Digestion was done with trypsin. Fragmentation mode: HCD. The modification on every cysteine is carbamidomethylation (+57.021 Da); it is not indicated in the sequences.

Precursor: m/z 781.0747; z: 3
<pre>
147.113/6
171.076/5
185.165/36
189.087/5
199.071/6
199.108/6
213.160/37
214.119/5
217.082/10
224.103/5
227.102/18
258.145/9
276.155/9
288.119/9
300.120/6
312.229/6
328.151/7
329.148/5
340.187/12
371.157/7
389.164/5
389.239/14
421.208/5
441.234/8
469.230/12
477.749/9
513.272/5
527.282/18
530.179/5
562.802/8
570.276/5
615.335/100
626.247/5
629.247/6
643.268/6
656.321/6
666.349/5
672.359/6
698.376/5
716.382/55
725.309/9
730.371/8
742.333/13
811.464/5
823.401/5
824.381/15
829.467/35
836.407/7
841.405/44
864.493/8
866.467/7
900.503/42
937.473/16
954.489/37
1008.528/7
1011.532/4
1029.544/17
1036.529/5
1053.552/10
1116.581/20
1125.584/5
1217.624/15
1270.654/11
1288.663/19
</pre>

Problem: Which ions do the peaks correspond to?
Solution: 147.113 [y1], 171.076 [int(TS-18)], 185.165 [a2], 189.087 [int(TS)], 199.071 [int(SE-18)], 199.108 [int(TP)], 213.160 [b2], 214.119 [int(VN)], 217.082 [int(SE)], 227.102 [int(PE)], 258.145 [y2-18], 276.155 [y2], 288.119 [int(SEA)], 312.229 [b3], 328.151 [int(TPE)], 329.148 [int(VND)], 340.187 [int(PEI)], 389.164 [int(ATSE)], 389.239 [y3], 441.234 [int(LTPE)], 469.230 [int(PEIE)], 615.335 [y5], 656.321 [b6], 698.376 [y6-18], 716.382 [y6], 811.464 [y7-18], 823.401 [b8-18], 824.381 [b8-17], 829.467 [y7], 841.405 [b8], 900.503 [y8], 954.489 [b9], 1011.532 [y9-18], 1029.544 [y9], 1036.529 [b10-17], 1053.552 [b10], 1116.581 [y10], 1217.624 [y11], 1270.654 [y12-18], 1288.663 [y12]

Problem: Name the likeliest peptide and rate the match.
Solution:
- LVVNDDGQLVATSEALTPEIEK (99%)

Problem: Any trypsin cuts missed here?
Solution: No missed cleavages.

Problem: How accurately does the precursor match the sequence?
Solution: The calculated m/z is 781.0760, so the error is -1.6 ppm.